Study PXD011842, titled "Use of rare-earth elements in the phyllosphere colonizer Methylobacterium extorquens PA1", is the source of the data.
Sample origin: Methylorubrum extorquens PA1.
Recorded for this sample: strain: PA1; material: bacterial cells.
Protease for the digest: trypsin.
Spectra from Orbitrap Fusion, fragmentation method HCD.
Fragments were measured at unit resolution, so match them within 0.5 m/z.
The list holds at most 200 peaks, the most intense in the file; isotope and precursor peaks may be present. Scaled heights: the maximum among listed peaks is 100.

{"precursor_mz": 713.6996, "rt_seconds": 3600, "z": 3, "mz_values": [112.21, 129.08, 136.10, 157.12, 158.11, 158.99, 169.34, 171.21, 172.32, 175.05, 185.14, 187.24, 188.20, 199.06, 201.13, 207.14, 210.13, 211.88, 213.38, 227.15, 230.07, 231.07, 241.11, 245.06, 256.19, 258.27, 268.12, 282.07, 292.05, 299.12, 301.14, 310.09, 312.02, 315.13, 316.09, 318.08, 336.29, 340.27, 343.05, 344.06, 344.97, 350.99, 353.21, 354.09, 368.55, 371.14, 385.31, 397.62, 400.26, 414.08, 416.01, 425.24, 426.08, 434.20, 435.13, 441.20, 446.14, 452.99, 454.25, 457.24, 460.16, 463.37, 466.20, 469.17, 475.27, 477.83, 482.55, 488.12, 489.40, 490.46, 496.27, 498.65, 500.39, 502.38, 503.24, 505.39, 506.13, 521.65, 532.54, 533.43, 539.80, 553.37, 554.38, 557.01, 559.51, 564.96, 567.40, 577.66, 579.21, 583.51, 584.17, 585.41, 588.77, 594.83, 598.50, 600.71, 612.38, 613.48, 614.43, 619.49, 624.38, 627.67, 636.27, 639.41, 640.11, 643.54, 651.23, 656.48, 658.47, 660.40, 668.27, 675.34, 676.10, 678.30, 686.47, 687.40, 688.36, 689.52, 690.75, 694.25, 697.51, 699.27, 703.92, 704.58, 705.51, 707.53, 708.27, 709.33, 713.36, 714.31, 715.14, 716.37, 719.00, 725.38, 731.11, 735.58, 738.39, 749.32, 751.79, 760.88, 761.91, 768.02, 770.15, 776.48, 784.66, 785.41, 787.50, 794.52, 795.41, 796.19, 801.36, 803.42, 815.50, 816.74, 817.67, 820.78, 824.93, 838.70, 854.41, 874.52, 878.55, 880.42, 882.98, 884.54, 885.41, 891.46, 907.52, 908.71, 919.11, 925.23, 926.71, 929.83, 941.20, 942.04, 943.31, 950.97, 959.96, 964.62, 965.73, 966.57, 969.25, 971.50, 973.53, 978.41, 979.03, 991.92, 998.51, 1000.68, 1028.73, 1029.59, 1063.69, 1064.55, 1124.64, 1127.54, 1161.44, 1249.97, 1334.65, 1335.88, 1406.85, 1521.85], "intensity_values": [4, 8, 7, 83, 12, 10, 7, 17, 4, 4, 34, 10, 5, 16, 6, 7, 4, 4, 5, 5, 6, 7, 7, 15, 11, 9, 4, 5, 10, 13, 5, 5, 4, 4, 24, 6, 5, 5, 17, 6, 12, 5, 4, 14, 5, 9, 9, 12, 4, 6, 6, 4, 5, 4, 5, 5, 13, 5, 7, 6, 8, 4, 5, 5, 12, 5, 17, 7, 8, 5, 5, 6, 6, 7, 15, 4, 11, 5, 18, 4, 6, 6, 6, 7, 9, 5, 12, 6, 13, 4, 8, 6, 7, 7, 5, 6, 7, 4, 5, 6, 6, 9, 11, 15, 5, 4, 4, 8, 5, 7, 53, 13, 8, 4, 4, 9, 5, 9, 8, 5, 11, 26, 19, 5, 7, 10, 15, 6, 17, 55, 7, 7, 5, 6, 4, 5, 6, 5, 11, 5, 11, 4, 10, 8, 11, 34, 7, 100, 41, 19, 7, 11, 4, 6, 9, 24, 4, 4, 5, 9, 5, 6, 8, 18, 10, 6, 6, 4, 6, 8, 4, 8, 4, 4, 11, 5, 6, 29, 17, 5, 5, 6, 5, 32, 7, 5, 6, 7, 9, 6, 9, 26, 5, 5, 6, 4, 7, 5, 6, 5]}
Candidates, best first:
1. AIADEAYAGDVVGIPNHGTLR - high
Modified residues: none
Error: +0.6 ppm
From protein: Peptide chain release factor 3 (prfC, A0A1S1P0P6)
Location: 359-379
Species: Methylorubrum extorquens
Observed mass: 2138.077 Da
Fragment annotation: 446.14 -> y4; 583.51 -> y5 +H; 697.51 -> y6 +N; 794.52 -> y7 +P; 907.52 -> y8 +I; 964.62 -> y9 +G; 1063.69 -> y10 +V; 532.54 -> y10^2; 639.41 -> y12^2 +DV; 668.27 -> y13^2 +G; 785.41 -> y15^2 +YA; 820.78 -> y16^2 +A; 978.41 -> y19^2 +ADE; 185.14 -> b2 +AI; 256.19 -> b3 +A; 371.14 -> b4 +D; 500.39 -> b5 +E; 489.40 -> b10^2; 770.15 -> b16-H2O^2; 157.12 -> a2 or y1-H2O; 136.10 -> Imm-Y; 795.41 -> y7 13C; 908.71 -> y8 13C; 965.73 -> y9 13C